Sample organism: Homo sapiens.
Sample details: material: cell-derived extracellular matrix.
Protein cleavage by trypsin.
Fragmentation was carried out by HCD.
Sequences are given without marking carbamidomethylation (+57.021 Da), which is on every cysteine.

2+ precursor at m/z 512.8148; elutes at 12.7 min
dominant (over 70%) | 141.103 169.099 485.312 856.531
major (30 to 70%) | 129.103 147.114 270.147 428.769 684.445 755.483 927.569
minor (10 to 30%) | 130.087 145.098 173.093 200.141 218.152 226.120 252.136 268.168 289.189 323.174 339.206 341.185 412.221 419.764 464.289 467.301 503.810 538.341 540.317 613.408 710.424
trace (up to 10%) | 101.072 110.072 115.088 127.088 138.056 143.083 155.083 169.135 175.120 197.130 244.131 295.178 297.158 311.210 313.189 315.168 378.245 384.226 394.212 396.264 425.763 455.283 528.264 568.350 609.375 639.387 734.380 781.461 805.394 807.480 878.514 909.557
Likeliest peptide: PATAAKPVAAK
Probability: 99%
PTMs: none
Elemental formula: C46H81N13O13
Calculated monoisotopic mass: 1023.6077 Da
Mass error: +7.2 ppm
Share of listed intensity explained: 88%
Source protein: Collagen alpha-3(VI) chain (COL6A3, P12111)
Precursor neutral mass: 1023.615 Da
Stretches of unproven order: P7-V8
Fragment matches: [(485.312, "y5"), (141.103, "a2"), (169.099, "b2"), (856.531, "y9"), (129.103, "y1-H2O"), (428.769, "y9++"), (270.147, "b3"), (684.445, "y7"), (147.114, "y1"), (755.483, "y8"), (927.569, "y10"), (613.408, "y6"), (503.810, "parent-H2O++"), (218.152, "y2"), (339.206, "PVAA internal"), (464.289, "y10++"), (130.087, "y1-NH3"), (289.189, "y3"), (226.120, "ATA-H2O internal"), (268.168, "PVA internal"), (341.185, "b4"), (200.141, "y2-H2O"), (173.093, "AT internal"), (252.136, "b3-H2O"), (412.221, "b5"), (323.174, "b4-H2O"), (419.764, "y9-H2O++"), (145.098, "AT-CO internal"), (540.317, "b6"), (396.264, "AKPV internal"), (244.131, "ATA internal"), (455.283, "y10-H2O++"), (394.212, "b5-H2O"), (155.083, "AT-H2O internal"), (197.130, "PV internal"), (807.480, "b9"), (169.135, "PV-CO internal"), (378.245, "y8++"), (384.226, "a5"), (315.168, "ATAA internal"), (909.557, "y10-H2O"), (115.088, "AA-CO internal"), (878.514, "b10"), (313.189, "a4"), (143.083, "AA internal")]